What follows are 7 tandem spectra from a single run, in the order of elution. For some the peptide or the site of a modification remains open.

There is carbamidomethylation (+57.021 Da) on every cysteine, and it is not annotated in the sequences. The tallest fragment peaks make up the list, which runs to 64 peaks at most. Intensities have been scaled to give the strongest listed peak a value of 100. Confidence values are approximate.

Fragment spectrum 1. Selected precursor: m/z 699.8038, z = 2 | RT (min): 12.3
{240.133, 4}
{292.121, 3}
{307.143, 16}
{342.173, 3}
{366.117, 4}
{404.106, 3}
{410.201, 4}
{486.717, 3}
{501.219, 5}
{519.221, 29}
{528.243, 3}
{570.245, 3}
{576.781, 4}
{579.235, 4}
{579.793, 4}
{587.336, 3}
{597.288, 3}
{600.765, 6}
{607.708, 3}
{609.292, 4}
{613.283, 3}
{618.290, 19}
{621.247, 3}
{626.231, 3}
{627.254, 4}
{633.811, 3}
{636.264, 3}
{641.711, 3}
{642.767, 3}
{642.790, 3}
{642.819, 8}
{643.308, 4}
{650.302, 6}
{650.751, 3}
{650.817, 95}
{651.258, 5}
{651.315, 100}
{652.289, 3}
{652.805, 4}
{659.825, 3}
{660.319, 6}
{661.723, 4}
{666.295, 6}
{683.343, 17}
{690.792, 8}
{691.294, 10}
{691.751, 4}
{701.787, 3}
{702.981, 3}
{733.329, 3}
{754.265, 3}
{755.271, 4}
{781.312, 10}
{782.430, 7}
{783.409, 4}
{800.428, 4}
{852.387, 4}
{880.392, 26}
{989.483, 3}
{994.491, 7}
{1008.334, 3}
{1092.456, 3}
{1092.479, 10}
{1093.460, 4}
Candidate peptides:
* KRVS(ph)DDVPDCK	fairly confident
Elemental formula: C53H92N17O23PS | Source protein: Integrator complex subunit 9 (INTS9, Q9NV88) | Residues: 569-579 | Order not shown by the fragments: K1-D5, P8-D9, C10-K11
Assignments: 307.143 y2+, 342.173 b6-H3PO4++, 501.219 y4-H2O+, 519.221 y4+, 618.290 y5+, 627.254 y10-NH3++, 650.817 p-H3PO4++, 651.315 p-H3PO4++ 13C, 666.295 b5+, 683.343 b6-H3PO4+, 690.792 p-H2O++, 691.294 p-NH3++, 781.312 b6+, 880.392 b7+, 994.491 b9-H3PO4+, 1092.479 b9+

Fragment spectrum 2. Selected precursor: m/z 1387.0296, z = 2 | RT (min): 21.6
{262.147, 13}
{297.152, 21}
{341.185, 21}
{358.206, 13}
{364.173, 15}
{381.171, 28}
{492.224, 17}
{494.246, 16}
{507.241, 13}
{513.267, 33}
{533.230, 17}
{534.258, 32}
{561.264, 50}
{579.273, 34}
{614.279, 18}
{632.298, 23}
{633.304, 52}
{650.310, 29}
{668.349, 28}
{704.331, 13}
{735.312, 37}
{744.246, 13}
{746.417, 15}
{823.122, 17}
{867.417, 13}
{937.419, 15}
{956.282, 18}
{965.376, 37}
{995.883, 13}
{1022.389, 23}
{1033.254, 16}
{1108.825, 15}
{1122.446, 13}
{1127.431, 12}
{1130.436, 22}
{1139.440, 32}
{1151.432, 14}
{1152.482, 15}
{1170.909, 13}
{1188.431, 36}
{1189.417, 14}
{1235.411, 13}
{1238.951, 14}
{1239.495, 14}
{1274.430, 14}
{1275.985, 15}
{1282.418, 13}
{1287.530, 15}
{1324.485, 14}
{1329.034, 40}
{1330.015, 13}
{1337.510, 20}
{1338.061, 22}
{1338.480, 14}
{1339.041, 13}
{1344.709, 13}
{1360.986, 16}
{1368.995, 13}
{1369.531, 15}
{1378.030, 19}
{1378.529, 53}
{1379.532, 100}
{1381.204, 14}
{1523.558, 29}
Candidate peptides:
* QPATPTAAESS(ph)EGEGEEGDDGGETESR	leaning
* QPATPTAAES(ph)SEGEGEEGDDGGETESR	doubtful
Source protein: ATPase WRNIP1 (WRNIP1, Q96S55) | Residues: 82-108
Assignments for the first candidate: 262.147 y2+, 297.152 b3+, 381.171 b4-NH3+, 579.273 b6-NH3+, 650.310 b7-NH3+, 735.312 y7+, 867.417 b9+, 937.419 b10-NH3+, 965.376 y9+, 1022.389 y10+, 1139.440 y23-H3PO4++, 1151.432 y11+, 1188.431 y23++, 1238.951 y24++, 1337.510 y13+, 1338.061 p-H3PO4++, 1378.030 p-H2O++, 1378.529 p-NH3++, 1523.558 y15+

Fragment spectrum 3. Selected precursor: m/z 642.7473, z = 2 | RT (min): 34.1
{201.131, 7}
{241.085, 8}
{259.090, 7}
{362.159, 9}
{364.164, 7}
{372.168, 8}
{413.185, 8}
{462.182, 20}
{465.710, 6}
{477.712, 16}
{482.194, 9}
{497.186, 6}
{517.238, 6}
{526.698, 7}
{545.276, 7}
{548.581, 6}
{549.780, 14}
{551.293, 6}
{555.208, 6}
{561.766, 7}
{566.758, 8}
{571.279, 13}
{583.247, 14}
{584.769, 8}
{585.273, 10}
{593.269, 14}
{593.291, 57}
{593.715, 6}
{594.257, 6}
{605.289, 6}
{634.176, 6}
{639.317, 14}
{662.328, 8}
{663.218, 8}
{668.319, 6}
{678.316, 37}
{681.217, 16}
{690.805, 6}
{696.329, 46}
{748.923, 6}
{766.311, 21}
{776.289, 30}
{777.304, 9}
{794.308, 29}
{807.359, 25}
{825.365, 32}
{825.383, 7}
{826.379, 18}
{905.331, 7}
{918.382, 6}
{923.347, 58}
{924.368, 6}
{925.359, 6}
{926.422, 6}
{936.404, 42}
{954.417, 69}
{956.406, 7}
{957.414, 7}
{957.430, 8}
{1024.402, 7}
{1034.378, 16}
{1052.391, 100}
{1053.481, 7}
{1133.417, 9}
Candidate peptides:
* GGSGS(ph)GPTIEEVD	leaning
* GGS(ph)GSGPTIEEVD	doubtful
Source protein: Heat shock 70 kDa protein 1A (HSPA1A, P0DMV8) | Residues: 629-641
Assignments for the first candidate: 259.090 int(EE), 362.159 y3+, 482.194 b7-H3PO4+, 583.247 b8-H3PO4+, 663.218 b8-H2O+, 681.217 b8+, 696.329 b9-H3PO4+, 766.311 a9+, 776.289 b9-H2O+, 794.308 b9+, 825.365 b10-H3PO4+, 905.331 b10-H2O+, 923.347 b10+, 954.417 b11-H3PO4+, 1024.402 a11+, 1034.378 b11-H2O+, 1052.391 b11+, 1053.481 b12-H3PO4+

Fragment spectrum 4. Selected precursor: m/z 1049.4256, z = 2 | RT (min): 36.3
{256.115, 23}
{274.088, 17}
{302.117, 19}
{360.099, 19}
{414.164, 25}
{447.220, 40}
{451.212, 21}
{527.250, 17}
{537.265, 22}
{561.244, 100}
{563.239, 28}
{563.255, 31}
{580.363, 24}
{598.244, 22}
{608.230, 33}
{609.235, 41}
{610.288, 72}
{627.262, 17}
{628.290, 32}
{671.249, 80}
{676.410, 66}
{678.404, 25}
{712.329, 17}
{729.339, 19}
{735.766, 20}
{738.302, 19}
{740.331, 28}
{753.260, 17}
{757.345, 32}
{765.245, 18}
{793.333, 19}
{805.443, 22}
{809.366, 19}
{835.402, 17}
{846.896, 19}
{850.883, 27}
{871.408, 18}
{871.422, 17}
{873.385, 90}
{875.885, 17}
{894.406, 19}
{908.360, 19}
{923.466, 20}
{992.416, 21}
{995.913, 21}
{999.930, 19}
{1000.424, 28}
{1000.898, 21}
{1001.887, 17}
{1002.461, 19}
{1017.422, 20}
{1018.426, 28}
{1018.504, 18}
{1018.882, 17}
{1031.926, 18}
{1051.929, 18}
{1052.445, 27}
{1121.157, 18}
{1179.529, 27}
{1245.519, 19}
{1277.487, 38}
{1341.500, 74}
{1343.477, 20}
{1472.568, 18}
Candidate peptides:
* YSYLTEPGM(ox)S(ph)PQSPCER	fairly confident
Elemental formula: C85H129N22O34PS2 | Order not shown by the fragments: Y1-Y3, P7-S10, P11-S13, P14-R17
Assignments: 302.117 int(PGM(ox)), 414.164 b3+, 527.250 b4+, 561.244 y4+, 610.288 b5-H2O+, 628.290 b5+, 671.249 y11++, 729.339 a6+, 735.766 y12++, 757.345 b6+, 873.385 y7+, 1000.424 p-H3PO4++, 1017.422 p-CH4SO++, 1277.487 y11-CH4SO+, 1341.500 y11+

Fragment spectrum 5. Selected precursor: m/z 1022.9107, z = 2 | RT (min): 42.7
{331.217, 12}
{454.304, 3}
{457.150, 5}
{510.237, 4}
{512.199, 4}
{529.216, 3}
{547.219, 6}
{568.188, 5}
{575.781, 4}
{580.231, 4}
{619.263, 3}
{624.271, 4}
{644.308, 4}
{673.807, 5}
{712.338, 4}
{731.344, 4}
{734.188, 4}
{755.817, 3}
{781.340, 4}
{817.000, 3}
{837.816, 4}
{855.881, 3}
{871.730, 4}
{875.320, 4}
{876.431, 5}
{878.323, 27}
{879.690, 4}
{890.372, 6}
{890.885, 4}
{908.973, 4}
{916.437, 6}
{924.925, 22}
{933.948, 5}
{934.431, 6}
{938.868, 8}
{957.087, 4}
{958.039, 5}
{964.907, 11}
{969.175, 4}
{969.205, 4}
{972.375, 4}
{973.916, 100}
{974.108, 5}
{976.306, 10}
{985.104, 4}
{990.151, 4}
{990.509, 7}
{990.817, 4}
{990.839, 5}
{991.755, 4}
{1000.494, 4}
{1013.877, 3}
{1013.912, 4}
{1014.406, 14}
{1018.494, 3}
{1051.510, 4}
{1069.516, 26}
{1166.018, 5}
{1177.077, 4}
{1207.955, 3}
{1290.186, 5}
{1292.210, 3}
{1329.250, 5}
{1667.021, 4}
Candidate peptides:
* APSDTGS(ph)LS(ph)PPWDQDRR	tentative
* APS(ph)DTGSLS(ph)PPWDQDRR	doubtful
* APSDT(ph)GSLS(ph)PPWDQDRR	doubtful
Source protein: Melanoma inhibitory activity protein 2 (MIA2, Q96PC5) | Residues: 1196-1212
Assignments for the first candidate: 331.217 y2+, 529.216 b6+, 878.323 b9-H3PO4+, 938.868 y15++, 973.916 p-H3PO4++, 976.306 b9+, 1013.912 p-H2O++, 1014.406 p-NH3++, 1051.510 y8-H2O+, 1069.516 y8+

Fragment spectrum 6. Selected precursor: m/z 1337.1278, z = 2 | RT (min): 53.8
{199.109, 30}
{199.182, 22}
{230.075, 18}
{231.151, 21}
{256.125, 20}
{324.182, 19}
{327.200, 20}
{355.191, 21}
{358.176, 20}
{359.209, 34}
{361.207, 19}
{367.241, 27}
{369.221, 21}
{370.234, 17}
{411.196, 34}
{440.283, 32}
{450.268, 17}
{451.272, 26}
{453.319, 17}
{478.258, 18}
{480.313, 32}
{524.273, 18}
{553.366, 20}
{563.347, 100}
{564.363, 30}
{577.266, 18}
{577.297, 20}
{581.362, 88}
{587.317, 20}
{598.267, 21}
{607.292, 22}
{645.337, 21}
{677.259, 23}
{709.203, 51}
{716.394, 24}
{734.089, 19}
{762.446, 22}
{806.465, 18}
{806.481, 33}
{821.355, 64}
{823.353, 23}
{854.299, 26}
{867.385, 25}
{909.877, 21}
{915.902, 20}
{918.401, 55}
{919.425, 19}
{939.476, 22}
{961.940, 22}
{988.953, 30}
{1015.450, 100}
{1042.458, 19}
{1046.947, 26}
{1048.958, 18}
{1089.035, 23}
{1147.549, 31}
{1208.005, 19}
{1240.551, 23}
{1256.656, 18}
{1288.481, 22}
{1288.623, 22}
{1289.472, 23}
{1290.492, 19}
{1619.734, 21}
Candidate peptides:
* TPGVLLPGAGGAAGFGM(ox)TSPPPPTS(ph)PSR	leaning
* TPGVLLPGAGGAAGFGM(ox)TSPPPPT(ph)SPSR	doubtful
* TPGVLLPGAGGAAGFGM(ox)TSPPPPTSPS(ph)R	doubtful
Assignments for the first candidate: 199.109 b2+, 256.125 b3+, 327.200 a4+, 355.191 b4+, 359.209 y3+, 411.196 int(PGAGGA), 450.268 b5-H2O+, 480.313 int(PGVLL), 553.366 a6+, 563.347 b6-H2O+, 581.362 b6+, 806.481 b9+, 821.355 y7+, 918.401 y8+, 1015.450 y9+, 1046.947 y22++

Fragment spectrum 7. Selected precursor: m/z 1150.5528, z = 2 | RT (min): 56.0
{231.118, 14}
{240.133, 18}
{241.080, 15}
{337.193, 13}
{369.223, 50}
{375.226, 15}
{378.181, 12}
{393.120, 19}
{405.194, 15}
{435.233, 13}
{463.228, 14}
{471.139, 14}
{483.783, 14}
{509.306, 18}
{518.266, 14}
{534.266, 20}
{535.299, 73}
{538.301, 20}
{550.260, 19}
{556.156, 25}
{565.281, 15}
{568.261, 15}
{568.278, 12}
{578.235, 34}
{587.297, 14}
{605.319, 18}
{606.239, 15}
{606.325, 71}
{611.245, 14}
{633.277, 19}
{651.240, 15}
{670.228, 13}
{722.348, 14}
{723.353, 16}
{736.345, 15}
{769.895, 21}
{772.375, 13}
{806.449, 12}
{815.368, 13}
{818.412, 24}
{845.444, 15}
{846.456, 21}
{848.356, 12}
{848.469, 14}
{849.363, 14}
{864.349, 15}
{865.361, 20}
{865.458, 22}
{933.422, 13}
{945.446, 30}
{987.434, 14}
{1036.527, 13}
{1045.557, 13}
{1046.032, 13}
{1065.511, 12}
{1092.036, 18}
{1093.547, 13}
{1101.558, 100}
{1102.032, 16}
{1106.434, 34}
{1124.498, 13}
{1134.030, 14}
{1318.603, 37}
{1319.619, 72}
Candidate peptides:
* TEDEEFLIQHLLQAPS(ph)PPR	leaning
Assignments: 369.223 y3+, 535.299 y5-H3PO4+, 606.325 y6-H3PO4+, 633.277 y5+, 864.349 b7+, 945.446 y8+, 1101.558 p-H3PO4++

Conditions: The specimen is from Homo sapiens. Peptides were generated by digestion with trypsin. Spectra were acquired on autoflex.